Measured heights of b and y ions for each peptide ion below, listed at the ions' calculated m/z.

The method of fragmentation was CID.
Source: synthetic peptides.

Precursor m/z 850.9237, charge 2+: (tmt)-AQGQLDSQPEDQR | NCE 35
301.207 4 b1
303.178 44 y2
418.204 2 y3
429.266 12 b2
430.199 3 y7++
486.287 4 b3
487.712 1 y8++
608.284 2 y10++
614.346 10 b4
644.300 17 y5
700.824 5 y12++
727.430 7 b5
772.358 4 y6
859.390 43 y7
929.489 3 b7
974.417 6 y8
1057.548 43 b8
1087.501 8 y9
1272.582 10 y11
1283.643 12 b10
1398.670 100 b11
1400.640 3 y12
1526.728 7 b12

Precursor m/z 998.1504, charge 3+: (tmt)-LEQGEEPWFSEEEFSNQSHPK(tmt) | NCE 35
305.697 1 y3++
343.254 3 b1
376.276 15 y1
470.264 2 y6++
472.297 11 b2
473.328 100 y2
513.780 6 y7++
587.314 9 y8++
600.355 12 b3
610.387 10 y3
651.836 3 y9++
657.377 5 b4
697.419 19 y4
716.357 6 y10++
780.878 2 y11++
786.419 25 b5
824.394 9 y12++
825.478 6 y5
897.928 7 y13++
915.462 87 b6
939.521 12 y6
1012.515 5 b7
1026.553 19 y7
1039.495 28 y15++
1104.016 6 y16++
1168.537 2 y17++
1173.621 13 y8
1197.048 3 y18++
1198.594 27 b8
1260.561 32 b19++
1302.664 7 y9
1309.088 3 b20++
1325.598 5 y20++
1345.663 26 b9
1431.707 4 y10
1432.695 9 b10
1560.749 2 y11
1561.737 9 b11
1647.781 4 y12
1690.780 6 b12
1794.850 1 y13
1819.822 6 b13
1966.891 4 b14

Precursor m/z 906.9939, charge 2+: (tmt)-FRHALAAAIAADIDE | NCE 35
377.239 1 b1
491.198 3 y4
498.801 20 b7++
533.340 3 b2
534.319 31 b8++
562.235 1 y5
590.861 24 b9++
626.380 26 b10++
633.273 3 y6
661.898 18 b11++
670.399 8 b3
719.412 100 b12++
741.436 5 b4
746.357 3 y7
775.954 14 b13++
817.394 3 y8
833.467 89 b14++
854.520 9 b5
888.431 7 y9
925.557 7 b6
959.468 1 y10
996.594 7 b7
1067.631 12 b8
1072.552 1 y11
1180.715 12 b9
1251.752 5 b10
1280.648 3 y13
1322.789 2 b11
1436.749 1 y14
1437.816 3 b12

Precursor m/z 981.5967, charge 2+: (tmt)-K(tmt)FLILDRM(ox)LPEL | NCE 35
358.197 7 y3
471.281 2 y4
587.428 15 b1
594.891 7 b6++
672.942 10 b7++
734.497 8 b2
746.460 12 b8++
774.418 49 y6
803.002 35 b9++
847.581 11 b3
851.528 9 b10++
889.445 4 y7
916.049 71 b11++
960.665 20 b4
1002.529 6 y8
1073.749 10 b5
1115.613 5 y9
1188.776 100 b6
1228.697 4 y10
1344.877 2 b7
1375.765 7 y11
1604.996 4 b9

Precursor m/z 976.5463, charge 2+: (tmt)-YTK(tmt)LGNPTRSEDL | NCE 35
568.347 2 b6++
745.448 5 b9++
780.433 2 y12++
788.964 2 b10++
817.405 4 y7
851.539 3 b3
853.486 8 b11++
910.999 100 b12++
964.623 1 b4
988.469 2 y9
1021.645 2 b5
1101.553 2 y10
1135.688 6 b6
1559.859 1 y12

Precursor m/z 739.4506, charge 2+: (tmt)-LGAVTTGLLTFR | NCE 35
322.187 4 y2
343.254 33 b1
400.276 25 b2
423.235 5 y3
471.313 52 b3
536.319 6 y4
570.381 39 b4
649.403 4 y5
671.429 20 b5
706.425 16 y6
772.477 12 b6
807.472 18 y7
829.498 36 b7
908.520 59 y8
942.582 45 b8
1007.588 41 y9
1055.666 34 b9
1078.625 19 y10
1135.647 100 y11
1156.714 15 b10
1303.782 7 b11

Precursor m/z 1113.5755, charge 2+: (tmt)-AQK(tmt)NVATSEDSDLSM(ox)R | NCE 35
522.270 25 y4
724.329 42 y6
786.524 8 b3
900.567 8 b4
999.635 17 b5
1070.672 17 b6
1171.720 8 b7
1387.795 8 b9
1502.822 100 b10
1704.880 75 b12

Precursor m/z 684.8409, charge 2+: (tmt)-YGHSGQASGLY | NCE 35
393.234 1 b1
430.217 15 b6++
439.219 1 y4
450.255 1 b2
465.735 25 b7++
509.251 13 b8++
510.256 2 y5
537.762 71 b9++
587.314 10 b3
594.304 100 b10++
674.346 3 b4
731.367 4 b5
782.368 2 y8
859.426 10 b6
930.463 10 b7
1017.495 2 b8
1074.517 2 b9

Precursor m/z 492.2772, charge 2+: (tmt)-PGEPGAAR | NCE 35
175.119 13 y1
246.156 1 y2
300.659 1 y6++
317.193 7 y3
327.223 2 b1
374.215 4 y4
384.244 8 b2
471.267 100 y5
513.287 76 b3
600.310 4 y6
610.340 1 b4
657.331 5 y7
667.361 8 b5
738.398 17 b6
809.435 21 b7

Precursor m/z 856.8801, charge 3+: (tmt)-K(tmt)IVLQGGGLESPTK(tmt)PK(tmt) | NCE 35
350.760 7 b2++
376.276 23 y1
400.294 10 b3++
415.797 7 y3++
456.836 10 b4++
466.321 7 y4++
473.328 97 y2
514.847 57 y5++
520.865 27 b5++
549.376 17 b6++
558.363 90 y6++
577.887 20 b7++
587.428 27 b1
606.397 67 b8++
622.884 30 y7++
662.939 37 b9++
679.426 10 y8++
700.512 17 b2
707.937 17 y9++
727.461 97 b10++
736.448 13 y10++
764.959 37 y11++
770.977 93 b11++
799.581 33 b3
819.503 20 b12++
828.988 43 y12++
830.586 20 y3
870.027 7 b13++
885.530 10 y13++
912.665 20 b4
931.634 13 y4
935.064 17 y14++
991.606 23 y15++
1028.687 83 y5
1040.723 27 b5
1048.656 100 b14++
1097.182 13 b15++
1097.745 10 b6
1115.719 47 y6
1154.766 10 b7
1211.788 7 b8
1244.761 20 y7
1324.872 17 b9
1357.846 3 y8
1453.914 43 b10
1471.888 3 y10
1528.910 10 y11
1540.946 20 b11
1739.047 7 b13